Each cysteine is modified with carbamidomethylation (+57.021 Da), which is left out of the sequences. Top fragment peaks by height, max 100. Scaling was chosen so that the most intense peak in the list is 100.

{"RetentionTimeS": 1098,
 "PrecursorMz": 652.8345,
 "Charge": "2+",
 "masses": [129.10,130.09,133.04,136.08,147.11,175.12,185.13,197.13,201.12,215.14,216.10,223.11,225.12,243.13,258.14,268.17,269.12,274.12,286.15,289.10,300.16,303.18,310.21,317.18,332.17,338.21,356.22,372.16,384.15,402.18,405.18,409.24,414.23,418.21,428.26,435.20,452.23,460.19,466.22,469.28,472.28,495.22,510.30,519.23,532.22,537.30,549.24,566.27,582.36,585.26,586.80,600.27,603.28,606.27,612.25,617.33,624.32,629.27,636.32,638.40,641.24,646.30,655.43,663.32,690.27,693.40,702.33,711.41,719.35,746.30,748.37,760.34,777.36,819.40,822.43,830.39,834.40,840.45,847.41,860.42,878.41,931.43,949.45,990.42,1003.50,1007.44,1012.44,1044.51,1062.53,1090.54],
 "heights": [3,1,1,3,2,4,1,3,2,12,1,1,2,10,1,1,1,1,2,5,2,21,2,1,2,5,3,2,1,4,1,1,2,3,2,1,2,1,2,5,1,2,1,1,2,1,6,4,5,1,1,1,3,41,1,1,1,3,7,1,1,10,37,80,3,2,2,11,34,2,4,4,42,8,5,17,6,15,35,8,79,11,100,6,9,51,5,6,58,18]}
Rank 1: ELLATNPNNYR
Reliability: secure, 99%
PTMs: none
Mass error: +1.8 ppm
Cleavages seen: 7 of 10
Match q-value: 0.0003
Precursor neutral mass: 1303.654 Da
Stretches of unproven order: E1-L2, N8-Y10
Peak assignments:
* 136.08 = immonium Y
* 175.12 = y1
* 185.13 = internal LA
* 215.14 = a2
* 216.10 = internal TN
* 225.12 = b2-H2O
* 243.13 = b2
* 332.17 = y5++
* 356.22 = b3
* 409.24 = b4-H2O
* 435.20 = y3-NH3
* 466.22 = y8-H2O++
* 510.30 = b5-H2O
* 549.24 = y4-NH3
* 566.27 = y4
* 646.30 = y5-NH3
* 663.32 = y5
* 760.34 = y6-NH3
* 777.36 = y6
* 878.41 = y7
* 949.45 = y8
* 1062.53 = y9

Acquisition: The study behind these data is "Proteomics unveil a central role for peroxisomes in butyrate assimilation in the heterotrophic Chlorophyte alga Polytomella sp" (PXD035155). Sample: Polytomella sp. SAG 198.80. Total cell proteins stacked in 12% SDS-PAGE, in-gel trypsin digestion; nanoLC-MS/MS on Ultimate 3000 RSLCnano with C18 column (80 min gradient) and Q Exactive HF; label-free MS1 quantification. Conditions of this sample: strain: SAG 198.80; material: cells; medium: HAP medium with acetate (1 gC/L); time: exponential growth phase. Proteins were proteolysed with trypsin. Measured on Q Exactive HF.